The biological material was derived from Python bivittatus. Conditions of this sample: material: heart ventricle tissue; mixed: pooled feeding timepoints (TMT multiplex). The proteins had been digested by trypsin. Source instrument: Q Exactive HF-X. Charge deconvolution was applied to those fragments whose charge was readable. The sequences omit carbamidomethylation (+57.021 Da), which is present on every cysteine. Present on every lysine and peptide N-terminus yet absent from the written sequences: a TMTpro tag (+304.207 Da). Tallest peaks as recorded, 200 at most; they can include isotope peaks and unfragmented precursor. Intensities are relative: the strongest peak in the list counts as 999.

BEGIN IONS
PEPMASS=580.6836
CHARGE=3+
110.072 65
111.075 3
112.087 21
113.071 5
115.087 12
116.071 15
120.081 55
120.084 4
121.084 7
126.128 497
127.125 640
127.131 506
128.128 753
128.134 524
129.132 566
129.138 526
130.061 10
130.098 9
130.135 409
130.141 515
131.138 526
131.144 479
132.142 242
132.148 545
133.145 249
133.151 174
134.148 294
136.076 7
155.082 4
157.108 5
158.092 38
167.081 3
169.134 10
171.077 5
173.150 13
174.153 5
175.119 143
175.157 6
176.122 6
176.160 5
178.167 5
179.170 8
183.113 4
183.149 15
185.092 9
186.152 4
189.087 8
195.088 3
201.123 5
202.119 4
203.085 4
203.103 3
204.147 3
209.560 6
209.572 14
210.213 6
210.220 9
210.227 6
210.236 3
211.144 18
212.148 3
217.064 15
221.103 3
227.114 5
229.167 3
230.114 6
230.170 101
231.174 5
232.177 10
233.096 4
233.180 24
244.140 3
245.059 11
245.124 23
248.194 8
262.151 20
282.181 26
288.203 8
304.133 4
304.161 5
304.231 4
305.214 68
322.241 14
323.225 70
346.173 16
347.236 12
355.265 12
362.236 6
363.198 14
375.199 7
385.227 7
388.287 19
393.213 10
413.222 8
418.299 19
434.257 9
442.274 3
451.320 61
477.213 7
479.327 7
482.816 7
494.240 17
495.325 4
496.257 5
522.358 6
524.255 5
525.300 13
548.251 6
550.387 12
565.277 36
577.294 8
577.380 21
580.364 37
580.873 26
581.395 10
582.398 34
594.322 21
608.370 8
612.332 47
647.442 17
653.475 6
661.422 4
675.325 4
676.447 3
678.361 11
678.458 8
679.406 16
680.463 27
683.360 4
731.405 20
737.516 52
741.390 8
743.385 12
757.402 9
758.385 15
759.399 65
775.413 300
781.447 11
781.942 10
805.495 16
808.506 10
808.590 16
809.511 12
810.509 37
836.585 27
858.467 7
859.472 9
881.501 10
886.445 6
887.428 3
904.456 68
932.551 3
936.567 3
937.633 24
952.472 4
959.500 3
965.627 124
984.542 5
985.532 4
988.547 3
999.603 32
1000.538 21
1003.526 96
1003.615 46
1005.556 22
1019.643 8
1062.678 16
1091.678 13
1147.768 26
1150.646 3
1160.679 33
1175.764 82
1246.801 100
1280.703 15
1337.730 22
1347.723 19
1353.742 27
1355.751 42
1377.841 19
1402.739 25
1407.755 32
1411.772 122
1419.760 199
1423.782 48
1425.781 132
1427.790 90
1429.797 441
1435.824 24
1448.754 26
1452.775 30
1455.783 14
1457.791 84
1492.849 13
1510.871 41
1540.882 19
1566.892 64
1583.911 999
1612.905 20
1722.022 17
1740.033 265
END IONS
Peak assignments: 175.119 is y1; 262.151 is y2; 363.198 is y3; 494.240 is y4; 565.277 is y5; 678.361 is y6; 775.413 is y7; 904.456 is y8; 1003.526 is y9; 737.516 is b1; 836.585 is b2; 965.627 is b3; 1062.678 is b4; 1175.764 is b5; 1246.801 is b6; 1377.841 is b7; 157.108 is y1-H2O; 158.092 is y1-NH3; 244.140 is y2-H2O; 245.124 is y2-NH3; 346.173 is y3-NH3; 477.213 is y4-NH3; 548.251 is y5-NH3; 757.402 is y7-H2O; 758.385 is y7-NH3; 886.445 is y8-H2O; 887.428 is y8-NH3; 808.590 is a2; 937.633 is a3; 1147.768 is a5; 1740.033 is precursor; 282.181 is internal PLA; 304.133 is internal AMT; 413.222 is internal PLAM; 112.087 is imm R-NH3; 305.214 is whole tag; 126.128 is reporter; 127.125 is reporter; 127.131 is reporter; 128.128 is reporter; 128.134 is reporter; 129.132 is reporter; 129.138 is reporter; 130.135 is reporter; 130.141 is reporter; 131.138 is reporter; 131.144 is reporter; 132.142 is reporter; 132.148 is reporter; 133.145 is reporter; 133.151 is reporter; 134.148 is reporter; 176.122 is y1 iso1
Peptide: KVEPLAMTSR
Chance of being right: 99%
Calculated monoisotopic mass: 1739.0261 Da; Mass error: +1.7 ppm; Matched intensity: 69%; Bonds covered: 9 of 9; Measured neutral mass: 1739.029 Da; Stretches of unproven order: none